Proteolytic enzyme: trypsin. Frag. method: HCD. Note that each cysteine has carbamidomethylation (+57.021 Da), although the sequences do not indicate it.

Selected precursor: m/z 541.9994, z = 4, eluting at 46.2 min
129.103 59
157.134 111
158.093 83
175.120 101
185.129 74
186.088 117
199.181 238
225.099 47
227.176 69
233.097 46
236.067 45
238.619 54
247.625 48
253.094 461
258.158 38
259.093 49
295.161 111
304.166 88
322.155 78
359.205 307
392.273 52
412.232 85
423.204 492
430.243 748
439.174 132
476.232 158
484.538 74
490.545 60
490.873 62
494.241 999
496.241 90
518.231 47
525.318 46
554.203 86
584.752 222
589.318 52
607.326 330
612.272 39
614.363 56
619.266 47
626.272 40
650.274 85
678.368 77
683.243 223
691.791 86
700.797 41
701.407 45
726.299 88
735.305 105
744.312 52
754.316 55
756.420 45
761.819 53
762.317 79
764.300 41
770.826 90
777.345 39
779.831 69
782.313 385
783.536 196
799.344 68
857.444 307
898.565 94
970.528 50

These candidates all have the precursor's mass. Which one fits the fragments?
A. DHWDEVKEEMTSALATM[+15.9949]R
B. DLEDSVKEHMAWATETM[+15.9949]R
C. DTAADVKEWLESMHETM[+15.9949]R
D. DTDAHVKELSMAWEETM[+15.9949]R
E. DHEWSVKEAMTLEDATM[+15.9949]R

A

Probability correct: 0.99
Explained peaks: 157.134 int AL-CO, 158.093 y1-NH3, 175.120 y1, 185.129 int AL, 225.099 a2, 233.097 int MT, 238.619 y4-H2O^2+, 247.625 y4^2+, 253.094 b2, 258.158 y2-CH4SO, 259.093 int EE, 295.161 y5-H2O^2+, 304.166 y5^2+, 322.155 y2, 359.205 y3-CH4SO, 423.204 y3, 430.243 y4-CH4SO, 439.174 b3, 476.232 y4-H2O, 494.241 y4, 518.231 int KEEM, 554.203 b4, 584.752 b9^2+, 589.318 y5-H2O, 607.326 y5, 614.363 y6-CH4SO, 650.274 b10^2+, 678.368 y6, 683.243 b5, 691.791 b11-H2O^2+, 700.797 b11^2+, 735.305 b12-H2O^2+, 744.312 b12^2+, 754.316 a6, 764.300 b6-H2O, 770.826 b13-H2O^2+, 779.831 b13^2+, 782.313 b6